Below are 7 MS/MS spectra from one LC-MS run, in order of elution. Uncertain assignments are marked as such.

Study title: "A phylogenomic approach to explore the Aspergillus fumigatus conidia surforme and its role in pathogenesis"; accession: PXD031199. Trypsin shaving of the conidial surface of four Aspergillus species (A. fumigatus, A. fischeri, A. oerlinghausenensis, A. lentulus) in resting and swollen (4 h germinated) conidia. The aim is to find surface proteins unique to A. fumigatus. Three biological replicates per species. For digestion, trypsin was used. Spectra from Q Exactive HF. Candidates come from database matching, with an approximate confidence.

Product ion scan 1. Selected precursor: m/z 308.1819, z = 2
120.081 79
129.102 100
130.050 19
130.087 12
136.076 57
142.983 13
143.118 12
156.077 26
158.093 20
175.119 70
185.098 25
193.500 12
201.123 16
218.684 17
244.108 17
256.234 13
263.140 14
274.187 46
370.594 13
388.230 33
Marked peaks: -
Leading candidate: no peptide assigned

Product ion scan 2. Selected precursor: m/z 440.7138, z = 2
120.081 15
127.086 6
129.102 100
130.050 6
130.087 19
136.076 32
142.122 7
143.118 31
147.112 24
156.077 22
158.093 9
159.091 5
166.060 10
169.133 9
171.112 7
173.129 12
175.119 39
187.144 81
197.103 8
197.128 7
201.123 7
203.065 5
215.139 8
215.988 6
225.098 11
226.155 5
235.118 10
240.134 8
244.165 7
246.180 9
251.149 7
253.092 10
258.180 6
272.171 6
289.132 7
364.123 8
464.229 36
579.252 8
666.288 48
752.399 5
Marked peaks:
158.093	y1-17
175.119	y1
187.144	a2
197.128	b2-18
215.139	b2
289.132	y2-17
464.229	y4
579.252	y5
666.288	y6
Leading candidate: TLSDASMR
Assignment confidence: leaning, 80%

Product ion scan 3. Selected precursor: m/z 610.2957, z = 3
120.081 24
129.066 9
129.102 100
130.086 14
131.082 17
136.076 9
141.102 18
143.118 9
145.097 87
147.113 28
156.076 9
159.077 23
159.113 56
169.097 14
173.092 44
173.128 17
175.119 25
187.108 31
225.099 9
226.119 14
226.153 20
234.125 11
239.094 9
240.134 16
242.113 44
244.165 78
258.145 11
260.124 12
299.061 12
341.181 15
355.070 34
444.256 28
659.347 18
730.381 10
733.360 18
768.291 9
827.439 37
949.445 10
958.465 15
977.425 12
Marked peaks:
129.102	y1-18
130.086	y1-17
145.097	a2
147.113	y1
173.092	b2
226.153	y2-18
240.134	internal-ASV-18
242.113	b3-18
244.165	y2
258.145	internal-ASV
260.124	b3
341.181	b4-18
Leading candidate: TASVASSTSGDNHQELPK
Assignment confidence: tentative, 60%
Probably mixed in: SASLKQPSAEPASQPATR [z=3] - b2 159.077, y1 175.119, y4 444.256, y6 659.347, y7 730.381, y8 827.439

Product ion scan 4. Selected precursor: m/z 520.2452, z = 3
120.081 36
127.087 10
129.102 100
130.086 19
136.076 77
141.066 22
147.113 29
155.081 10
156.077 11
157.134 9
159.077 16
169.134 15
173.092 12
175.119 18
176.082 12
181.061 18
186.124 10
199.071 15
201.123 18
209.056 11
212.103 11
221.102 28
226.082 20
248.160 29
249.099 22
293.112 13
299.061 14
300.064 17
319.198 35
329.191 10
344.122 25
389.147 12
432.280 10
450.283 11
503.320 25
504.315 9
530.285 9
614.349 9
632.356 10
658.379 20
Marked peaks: -
Leading candidate: none found

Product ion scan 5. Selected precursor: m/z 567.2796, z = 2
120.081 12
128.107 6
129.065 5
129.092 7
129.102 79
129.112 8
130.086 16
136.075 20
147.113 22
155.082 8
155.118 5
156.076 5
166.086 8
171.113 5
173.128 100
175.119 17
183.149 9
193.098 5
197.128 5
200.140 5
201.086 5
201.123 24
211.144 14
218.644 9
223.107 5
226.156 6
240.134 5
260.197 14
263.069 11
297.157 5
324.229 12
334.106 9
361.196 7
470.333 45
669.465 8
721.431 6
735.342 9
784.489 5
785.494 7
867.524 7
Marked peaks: -
Leading candidate: no confident match

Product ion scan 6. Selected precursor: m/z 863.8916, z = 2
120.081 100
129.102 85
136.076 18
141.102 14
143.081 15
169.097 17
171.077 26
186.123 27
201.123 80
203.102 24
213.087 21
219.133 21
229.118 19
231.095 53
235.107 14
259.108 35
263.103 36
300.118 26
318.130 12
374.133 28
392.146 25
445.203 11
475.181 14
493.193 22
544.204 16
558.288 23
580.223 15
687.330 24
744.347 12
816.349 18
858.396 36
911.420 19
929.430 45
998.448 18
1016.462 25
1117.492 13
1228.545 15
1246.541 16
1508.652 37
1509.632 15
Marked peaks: -
Leading candidate: no reliable match

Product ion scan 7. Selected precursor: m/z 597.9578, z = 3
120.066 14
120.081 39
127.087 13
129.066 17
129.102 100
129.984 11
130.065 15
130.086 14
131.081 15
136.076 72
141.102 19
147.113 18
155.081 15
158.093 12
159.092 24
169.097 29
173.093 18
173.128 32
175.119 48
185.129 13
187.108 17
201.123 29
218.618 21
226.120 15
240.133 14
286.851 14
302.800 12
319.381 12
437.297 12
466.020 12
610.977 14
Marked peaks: -
Leading candidate: no peptide assigned